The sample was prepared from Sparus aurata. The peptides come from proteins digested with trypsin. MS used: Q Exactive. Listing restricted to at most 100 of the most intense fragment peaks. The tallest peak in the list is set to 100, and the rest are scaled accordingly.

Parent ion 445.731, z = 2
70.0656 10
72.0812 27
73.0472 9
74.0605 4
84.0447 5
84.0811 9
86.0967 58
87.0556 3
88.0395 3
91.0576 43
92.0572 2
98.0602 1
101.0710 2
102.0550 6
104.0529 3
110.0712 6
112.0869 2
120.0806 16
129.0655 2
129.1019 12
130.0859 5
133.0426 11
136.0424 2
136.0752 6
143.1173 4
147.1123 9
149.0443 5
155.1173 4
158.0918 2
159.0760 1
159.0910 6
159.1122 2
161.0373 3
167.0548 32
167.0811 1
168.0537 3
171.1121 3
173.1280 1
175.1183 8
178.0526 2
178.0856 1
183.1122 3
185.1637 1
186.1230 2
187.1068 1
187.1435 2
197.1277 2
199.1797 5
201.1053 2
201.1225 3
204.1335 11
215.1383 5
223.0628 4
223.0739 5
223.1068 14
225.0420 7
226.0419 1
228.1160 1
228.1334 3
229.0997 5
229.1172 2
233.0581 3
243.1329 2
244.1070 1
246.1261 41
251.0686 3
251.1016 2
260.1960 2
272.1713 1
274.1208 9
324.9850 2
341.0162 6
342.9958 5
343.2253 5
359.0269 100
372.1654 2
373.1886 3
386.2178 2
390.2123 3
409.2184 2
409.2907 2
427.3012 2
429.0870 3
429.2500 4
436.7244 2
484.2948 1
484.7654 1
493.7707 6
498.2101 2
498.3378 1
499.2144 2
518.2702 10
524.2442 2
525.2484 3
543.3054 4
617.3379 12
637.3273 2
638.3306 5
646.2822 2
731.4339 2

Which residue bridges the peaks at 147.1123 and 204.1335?
Delta = 57.0212; match: glycine (G) (residue mass 57.0215).

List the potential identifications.
C[Carbamidomethyl]LVAGWGK
ID confidence: 0.99

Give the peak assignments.
m/z 72.0812: immonium V
m/z 84.0811: immonium K-NH3
m/z 86.0967: immonium L/I
m/z 129.1019: y1-H2O
m/z 130.0859: y1-NH3
m/z 133.0426: a1
m/z 147.1123: y1
m/z 159.0910: immonium W
m/z 186.1230: y2-H2O
m/z 187.1068: y2-NH3
m/z 204.1335: y2
m/z 228.1334: int. VAG
m/z 246.1261: a2
m/z 274.1208: b2
m/z 372.1654: int. AGWG
m/z 373.1886: b3
m/z 390.2123: y3
m/z 436.7244: parent-H2O++
m/z 518.2702: y5
m/z 617.3379: y6

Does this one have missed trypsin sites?
No.

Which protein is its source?
Granzyme A-like (LOC115581550, A0A671XPJ3), residues 143 to 150; it is shared, with other genes numbering 3.

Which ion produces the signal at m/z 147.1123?
The identity of the m/z 147.1123 peak is y1: the last residue (K), charge 1+.